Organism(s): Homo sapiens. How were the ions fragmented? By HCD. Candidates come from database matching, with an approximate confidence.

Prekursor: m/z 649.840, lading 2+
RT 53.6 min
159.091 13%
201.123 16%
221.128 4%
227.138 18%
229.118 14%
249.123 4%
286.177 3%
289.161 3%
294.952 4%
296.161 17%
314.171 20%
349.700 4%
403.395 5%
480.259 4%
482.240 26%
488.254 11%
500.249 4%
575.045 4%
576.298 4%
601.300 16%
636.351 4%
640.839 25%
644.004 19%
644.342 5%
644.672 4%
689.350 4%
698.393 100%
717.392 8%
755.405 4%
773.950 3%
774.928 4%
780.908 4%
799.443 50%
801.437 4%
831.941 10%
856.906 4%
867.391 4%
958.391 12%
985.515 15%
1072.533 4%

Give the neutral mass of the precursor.
Applying (m/z − 1.00728) × 2 yields 1297.665 Da.

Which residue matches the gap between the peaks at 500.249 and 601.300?
Peak-to-peak difference 101.051; matches threonine (T), residue mass 101.048.

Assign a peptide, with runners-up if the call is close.
1) [Acetyl]-ALSWTPIAQNR (confidence 90%)

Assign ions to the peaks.
- 698.393: y6
- 799.443: y7
- 482.240: b4-H2O
- 640.839: parent-H2O++
- 314.171: b3
- 227.138: b2
- 296.161: b3-H2O
- 201.123: internal LS
- 601.300: b5
- 985.515: y8
- 159.091: Imm-W
- 488.254: y4
- 500.249: b4
- 1072.533: y9
- 349.700: y6++
- 286.177: a3
- 289.161: y2

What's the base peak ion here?
You are looking at y6 at m/z 698.393, which corresponds to the last 6 residues (PIAQNR), charge 1+.

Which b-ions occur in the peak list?
b2, b3, b4 and b5.